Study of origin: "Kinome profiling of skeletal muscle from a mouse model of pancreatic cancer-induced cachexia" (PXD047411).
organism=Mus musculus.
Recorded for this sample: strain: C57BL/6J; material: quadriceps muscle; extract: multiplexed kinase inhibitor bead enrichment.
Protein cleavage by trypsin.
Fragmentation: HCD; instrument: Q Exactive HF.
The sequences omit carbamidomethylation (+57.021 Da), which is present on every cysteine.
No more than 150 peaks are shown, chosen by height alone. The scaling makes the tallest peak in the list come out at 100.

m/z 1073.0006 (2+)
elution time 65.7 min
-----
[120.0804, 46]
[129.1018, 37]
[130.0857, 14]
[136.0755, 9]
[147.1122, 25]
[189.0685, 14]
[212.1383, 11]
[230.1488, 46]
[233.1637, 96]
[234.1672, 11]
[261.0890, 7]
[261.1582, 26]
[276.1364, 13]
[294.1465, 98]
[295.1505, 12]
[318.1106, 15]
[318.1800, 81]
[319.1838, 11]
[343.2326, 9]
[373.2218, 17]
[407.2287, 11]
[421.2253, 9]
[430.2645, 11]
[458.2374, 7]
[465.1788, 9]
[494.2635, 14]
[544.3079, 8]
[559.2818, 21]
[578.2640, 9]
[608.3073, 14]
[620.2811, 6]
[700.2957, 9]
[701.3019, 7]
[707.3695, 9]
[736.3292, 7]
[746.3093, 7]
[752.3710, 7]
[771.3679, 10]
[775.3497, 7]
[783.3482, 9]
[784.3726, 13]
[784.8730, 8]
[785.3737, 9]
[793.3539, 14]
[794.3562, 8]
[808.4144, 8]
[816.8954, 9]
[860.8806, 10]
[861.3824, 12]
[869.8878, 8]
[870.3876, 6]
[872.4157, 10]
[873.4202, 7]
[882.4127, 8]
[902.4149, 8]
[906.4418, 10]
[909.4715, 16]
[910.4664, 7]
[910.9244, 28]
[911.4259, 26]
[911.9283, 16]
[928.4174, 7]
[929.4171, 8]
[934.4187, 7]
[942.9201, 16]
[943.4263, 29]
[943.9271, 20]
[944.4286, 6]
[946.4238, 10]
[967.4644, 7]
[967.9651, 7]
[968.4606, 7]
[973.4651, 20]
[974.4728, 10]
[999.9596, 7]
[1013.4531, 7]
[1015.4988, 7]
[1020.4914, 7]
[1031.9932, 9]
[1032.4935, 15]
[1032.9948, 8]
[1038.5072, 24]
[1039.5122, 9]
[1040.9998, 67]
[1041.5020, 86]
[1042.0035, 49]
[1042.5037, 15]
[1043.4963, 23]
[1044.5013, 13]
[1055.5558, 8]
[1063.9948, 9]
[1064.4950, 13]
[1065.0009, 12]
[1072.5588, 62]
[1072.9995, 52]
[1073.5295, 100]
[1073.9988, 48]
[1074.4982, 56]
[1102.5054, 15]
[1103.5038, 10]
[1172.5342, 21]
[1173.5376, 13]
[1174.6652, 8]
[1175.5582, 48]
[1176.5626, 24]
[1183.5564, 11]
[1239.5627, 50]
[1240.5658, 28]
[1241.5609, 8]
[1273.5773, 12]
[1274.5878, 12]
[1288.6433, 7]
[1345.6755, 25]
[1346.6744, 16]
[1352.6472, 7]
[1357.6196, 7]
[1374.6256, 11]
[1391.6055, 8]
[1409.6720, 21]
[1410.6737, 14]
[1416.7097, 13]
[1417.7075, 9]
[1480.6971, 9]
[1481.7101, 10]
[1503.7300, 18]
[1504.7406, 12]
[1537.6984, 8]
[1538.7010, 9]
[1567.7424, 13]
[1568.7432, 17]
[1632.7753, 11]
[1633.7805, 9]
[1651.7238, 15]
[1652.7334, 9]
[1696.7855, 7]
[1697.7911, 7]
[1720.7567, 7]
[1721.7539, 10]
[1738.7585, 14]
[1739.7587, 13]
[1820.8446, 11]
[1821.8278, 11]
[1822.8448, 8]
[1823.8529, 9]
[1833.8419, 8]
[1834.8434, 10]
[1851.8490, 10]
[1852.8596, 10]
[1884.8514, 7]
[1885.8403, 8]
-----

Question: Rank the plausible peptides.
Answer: FIGMESAGIHETTYNSIM(+15.99)K - 99%

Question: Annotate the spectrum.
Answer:
mz,ion
120.0804,Imm-F
129.1018,y1-H2O
130.0857,y1-NH3
136.0755,Imm-Y
147.1122,y1
189.0685,GM internal
230.1488,y2-CH4SO
233.1637,a2
234.1672,a2 M+1
261.0890,ME internal
261.1582,b2
276.1364,y2-H2O
294.1465,y2
295.1505,y2 M+1
318.1106,GME internal
318.1800,b3
319.1838,b3 M+1
343.2326,y3-CH4SO
407.2287,y3
430.2645,y4-CH4SO
494.2635,y4
544.3079,y5-CH4SO
578.2640,b5
608.3073,y5
620.2811,y10++
707.3695,y6-CH4SO
736.3292,b7
752.3710,y14-CH4SO++
771.3679,y6
775.3497,b8-H2O
784.3726,y14++
784.8730,y14++ M+1
785.3737,y14++ M+2
793.3539,b8
794.3562,b8 M+1
808.4144,y7-CH4SO
860.8806,b16-H2O++
861.3824,b16-NH3++
869.8878,b16++
870.3876,b16++ M+1
872.4157,y7
873.4202,y7 M+1
906.4418,b9
910.9244,y17-CH4SO++
911.4259,y17-CH4SO++ M+1
911.9283,y17-CH4SO++ M+2
934.4187,y17-NH3++
942.9201,y17++
943.4263,y17++ M+1
943.9271,y17++ M+2
944.4286,y17++ M+3
973.4651,y8
974.4728,y8 M+1
999.9596,b18++
1015.4988,a10
1038.5072,y9-CH4SO
1039.5122,y9-CH4SO M+1
1040.9998,p-CH4SO++
1041.5020,p-CH4SO++ M+1
1042.0035,p-CH4SO++ M+2
1042.5037,p-CH4SO++ M+3
1043.4963,b10
1044.5013,b10 M+1
1063.9948,p-H2O++
1064.4950,p-NH3++
1065.0009,p-NH3++ M+1
1072.9995,p++
1102.5054,y9
1103.5038,y9 M+1
1172.5342,b11
1173.5376,b11 M+1
1175.5582,y10-CH4SO
1176.5626,y10-CH4SO M+1
1239.5627,y10
1240.5658,y10 M+1
1241.5609,y10 M+2
1273.5773,b12
1274.5878,b12 M+1
1288.6433,y11-CH4SO
1345.6755,y12-CH4SO
1346.6744,y12-CH4SO M+1
1352.6472,y11
1374.6256,b13
1409.6720,y12
1410.6737,y12 M+1
1416.7097,y13-CH4SO
1417.7075,y13-CH4SO M+1
1480.6971,y13
1481.7101,y13 M+1
1503.7300,y14-CH4SO
1504.7406,y14-CH4SO M+1
1537.6984,b14
1538.7010,b14 M+1
1567.7424,y14
1568.7432,y14 M+1
1632.7753,y15-CH4SO
1633.7805,y15-CH4SO M+1
1651.7238,b15
1652.7334,b15 M+1
1696.7855,y15
1697.7911,y15 M+1
1720.7567,b16-H2O
1721.7539,b16-NH3
1738.7585,b16
1739.7587,b16 M+1
1820.8446,y17-CH4SO
1823.8529,a17
1833.8419,b17-H2O
1834.8434,b17-NH3
1851.8490,b17
1852.8596,b17 M+1
1884.8514,y17
1885.8403,y17 M+1

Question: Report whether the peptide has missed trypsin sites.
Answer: Zero missed sites.

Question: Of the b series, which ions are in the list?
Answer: b2, b3, b5, b7, b8, b9, b10, b11, b12, b13, b14, b15, b16, b17 and b18.

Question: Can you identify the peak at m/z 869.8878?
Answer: You are looking at b16++ at m/z 869.8878, which corresponds to the first 16 residues (FIGMESAGIHETTYNS), charge 2+.

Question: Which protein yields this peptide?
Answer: Actin, alpha skeletal muscle (Acta1, P68134), residues 268 to 286; number of other genes with the same peptide: 4.